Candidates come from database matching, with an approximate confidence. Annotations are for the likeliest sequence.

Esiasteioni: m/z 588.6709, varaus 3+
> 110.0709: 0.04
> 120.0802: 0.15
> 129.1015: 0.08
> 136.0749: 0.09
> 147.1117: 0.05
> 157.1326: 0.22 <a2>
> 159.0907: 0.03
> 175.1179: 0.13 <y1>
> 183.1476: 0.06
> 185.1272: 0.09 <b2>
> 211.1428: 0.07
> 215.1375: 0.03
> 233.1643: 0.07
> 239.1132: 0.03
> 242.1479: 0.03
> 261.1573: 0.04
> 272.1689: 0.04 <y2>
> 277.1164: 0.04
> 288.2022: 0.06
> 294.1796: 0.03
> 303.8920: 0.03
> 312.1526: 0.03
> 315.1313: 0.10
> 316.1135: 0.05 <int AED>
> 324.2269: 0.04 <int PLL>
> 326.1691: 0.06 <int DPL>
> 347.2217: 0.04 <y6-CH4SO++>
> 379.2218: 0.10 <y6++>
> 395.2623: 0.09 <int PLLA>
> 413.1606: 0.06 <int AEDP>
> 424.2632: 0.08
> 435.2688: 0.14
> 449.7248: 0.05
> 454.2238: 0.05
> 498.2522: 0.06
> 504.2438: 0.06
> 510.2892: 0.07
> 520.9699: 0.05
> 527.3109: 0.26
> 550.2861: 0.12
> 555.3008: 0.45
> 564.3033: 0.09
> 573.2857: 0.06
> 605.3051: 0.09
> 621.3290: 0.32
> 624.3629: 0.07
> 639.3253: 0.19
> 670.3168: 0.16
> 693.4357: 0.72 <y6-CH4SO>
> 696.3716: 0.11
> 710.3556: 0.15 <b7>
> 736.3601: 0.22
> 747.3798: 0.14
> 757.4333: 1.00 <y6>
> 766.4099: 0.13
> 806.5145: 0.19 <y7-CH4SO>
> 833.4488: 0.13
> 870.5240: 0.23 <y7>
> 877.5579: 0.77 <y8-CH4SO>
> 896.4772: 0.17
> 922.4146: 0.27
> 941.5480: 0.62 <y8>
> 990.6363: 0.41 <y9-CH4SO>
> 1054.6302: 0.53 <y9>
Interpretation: AIAEDPLLALPM[Oxidation]LKPR
P(correct): 90%
Calculated monoisotopic mass: 1763.0015 Da | Error: -6.0 ppm | Cleavages seen: 7 of 15 | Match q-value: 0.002 | Protein match: Dynamin N-terminal domain-containing protein (PPAR00522_LOCUS1543, A0A7S0UNL7) | Observed mass: 1762.991 Da | Residues whose order the peaks leave open: A1-I2, A3-L7, P11-K14

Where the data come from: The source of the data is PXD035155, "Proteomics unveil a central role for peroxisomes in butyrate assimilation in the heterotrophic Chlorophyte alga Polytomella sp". Sample: Polytomella sp. SAG 198.80. Sample details: strain: SAG 198.80; material: cells; medium: HAP medium with acetate (1 gC/L); time: exponential growth phase. Protein cleavage by trypsin. For these measurements the instrument was Q Exactive HF.